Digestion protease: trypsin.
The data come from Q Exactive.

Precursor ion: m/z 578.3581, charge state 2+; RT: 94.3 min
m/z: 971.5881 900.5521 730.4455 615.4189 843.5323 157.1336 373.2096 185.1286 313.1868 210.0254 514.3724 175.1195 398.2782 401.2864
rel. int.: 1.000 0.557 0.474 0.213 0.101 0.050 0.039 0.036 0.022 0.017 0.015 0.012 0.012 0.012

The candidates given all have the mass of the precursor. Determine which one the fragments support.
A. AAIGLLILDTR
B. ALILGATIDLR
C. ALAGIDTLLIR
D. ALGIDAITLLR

Final answer: C, ALAGIDTLLIR. Totals of matched b and y ions: 5 for A, 4 for B, 10 for C and 5 for D.

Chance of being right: 0.99
Fragment matches:
175.1195 y1
401.2864 y3
514.3724 y4
615.4189 y5
730.4455 y6
843.5323 y7
900.5521 y8
971.5881 y9
185.1286 b2
313.1868 b4
157.1336 a2